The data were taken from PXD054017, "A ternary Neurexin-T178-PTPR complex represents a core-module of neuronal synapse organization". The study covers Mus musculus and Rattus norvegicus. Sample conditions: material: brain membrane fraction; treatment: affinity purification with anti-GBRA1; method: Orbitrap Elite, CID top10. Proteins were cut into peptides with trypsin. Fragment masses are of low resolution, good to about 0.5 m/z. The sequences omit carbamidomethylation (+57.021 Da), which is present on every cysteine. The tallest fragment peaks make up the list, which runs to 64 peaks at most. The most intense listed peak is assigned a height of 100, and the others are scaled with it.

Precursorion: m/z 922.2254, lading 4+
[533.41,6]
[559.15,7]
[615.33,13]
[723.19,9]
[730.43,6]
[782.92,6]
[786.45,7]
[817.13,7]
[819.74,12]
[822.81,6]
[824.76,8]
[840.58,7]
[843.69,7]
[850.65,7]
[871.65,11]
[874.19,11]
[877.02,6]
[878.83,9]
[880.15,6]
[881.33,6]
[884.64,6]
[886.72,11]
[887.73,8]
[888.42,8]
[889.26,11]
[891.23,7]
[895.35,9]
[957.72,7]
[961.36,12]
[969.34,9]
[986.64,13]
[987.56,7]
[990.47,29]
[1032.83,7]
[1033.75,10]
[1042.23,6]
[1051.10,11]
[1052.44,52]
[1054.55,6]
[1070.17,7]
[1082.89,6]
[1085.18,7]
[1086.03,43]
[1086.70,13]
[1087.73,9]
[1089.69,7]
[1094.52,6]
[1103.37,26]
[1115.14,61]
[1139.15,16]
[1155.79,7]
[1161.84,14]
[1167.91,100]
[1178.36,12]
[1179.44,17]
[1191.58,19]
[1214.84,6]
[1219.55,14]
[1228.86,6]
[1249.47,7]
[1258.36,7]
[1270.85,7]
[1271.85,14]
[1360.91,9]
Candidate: IASASTWSDGGSVRPSYWLVLHNLTPQIDGSTLR at M+1, probability 90%
Mods: none
Elemental formula: C164H254N46O51
Calculated monoisotopic mass: 3683.8696 Da
Matched intensity: 48%
Bond coverage: 12 of 33
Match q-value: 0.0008
Stretches of unproven order: I1-A2, S3-A4, D9-G11, S12-V13, P15-V20, L21-T25, P26-D29, G30-R34
Annotation:
[533.41,6] y5
[559.15,7] unassigned
[615.33,13] unassigned
[723.19,9] unassigned
[730.43,6] unassigned
[782.92,6] y14^2
[786.45,7] b8-H2O
[817.13,7] unassigned
[819.74,12] unassigned
[822.81,6] unassigned
[824.76,8] unassigned
[840.58,7] unassigned
[843.69,7] unassigned
[850.65,7] unassigned
[871.65,11] unassigned
[874.19,11] unassigned
[877.02,6] unassigned
[878.83,9] unassigned
[880.15,6] unassigned
[881.33,6] unassigned
[884.64,6] unassigned
[886.72,11] unassigned
[887.73,8] unassigned
[888.42,8] unassigned
[889.26,11] y16^2 or y8
[891.23,7] unassigned
[895.35,9] unassigned
[957.72,7] unassigned
[961.36,12] y26^3
[969.34,9] unassigned
[986.64,13] y9
[987.56,7] y9 M+1
[990.47,29] y27^3
[1032.83,7] unassigned
[1033.75,10] b11
[1042.23,6] unassigned
[1051.10,11] unassigned
[1052.44,52] y28^3
[1054.55,6] unassigned
[1070.17,7] unassigned
[1082.89,6] unassigned
[1085.18,7] unassigned
[1086.03,43] y29^3
[1086.70,13] unassigned
[1087.73,9] unassigned
[1089.69,7] unassigned
[1094.52,6] unassigned
[1103.37,26] unassigned
[1115.14,61] y30^3
[1139.15,16] unassigned
[1155.79,7] y20^2
[1161.84,14] unassigned
[1167.91,100] y32^3
[1178.36,12] unassigned
[1179.44,17] unassigned
[1191.58,19] y33^3 or a13
[1214.84,6] unassigned
[1219.55,14] b13
[1228.86,6] unassigned
[1249.47,7] unassigned
[1258.36,7] unassigned
[1270.85,7] unassigned
[1271.85,14] unassigned
[1360.91,9] unassigned